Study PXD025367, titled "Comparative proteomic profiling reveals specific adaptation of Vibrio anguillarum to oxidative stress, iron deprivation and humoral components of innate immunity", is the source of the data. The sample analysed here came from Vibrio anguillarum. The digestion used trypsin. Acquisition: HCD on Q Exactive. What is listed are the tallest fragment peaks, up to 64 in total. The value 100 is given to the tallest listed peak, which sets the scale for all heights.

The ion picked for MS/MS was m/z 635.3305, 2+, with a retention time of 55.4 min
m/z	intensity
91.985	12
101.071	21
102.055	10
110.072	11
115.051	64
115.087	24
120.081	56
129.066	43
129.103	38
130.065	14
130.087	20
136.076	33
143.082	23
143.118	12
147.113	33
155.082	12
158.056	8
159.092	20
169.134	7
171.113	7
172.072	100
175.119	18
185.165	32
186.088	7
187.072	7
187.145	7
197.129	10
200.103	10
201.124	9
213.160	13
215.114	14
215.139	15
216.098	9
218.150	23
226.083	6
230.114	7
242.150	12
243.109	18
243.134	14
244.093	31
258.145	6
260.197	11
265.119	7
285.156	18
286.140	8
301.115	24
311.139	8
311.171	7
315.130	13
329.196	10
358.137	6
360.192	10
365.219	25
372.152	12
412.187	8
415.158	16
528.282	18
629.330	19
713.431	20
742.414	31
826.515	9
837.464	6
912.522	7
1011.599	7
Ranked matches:
  [Carbamyl]-AGADGILTYFAK [0.90]
Mass error: +5.0 ppm
Explained intensity: 65%
From protein: Delta-aminolevulinic acid dehydratase (hemB, A0A289GFR6)
Taxon: Vibrio anguillarum
Neutral mass: 1268.646 Da
Peak assignments:
147.11,y1
218.15,y2
365.22,y3
528.28,y4
629.33,y5
742.41,y6
912.52,y8
115.05,b1
172.07,b2
243.11,b3
358.14,b4
415.16,b5
129.10,y1-H2O
130.09,y1-NH3
201.12,y2-NH3
215.11,a3
101.07,internal-GA-CO
129.07,internal-GA
143.12,internal-GI-CO
171.11,internal-GI
187.07,internal-AD
187.15,internal-LT-CO
197.13,internal-LT-H2O
215.14,internal-LT
244.09,internal-GAD
265.12,internal-TY
286.14,internal-DGI
301.12,internal-GADG
311.14,internal-YF
412.19,internal-TYF
120.08,F immonium
136.08,Y immonium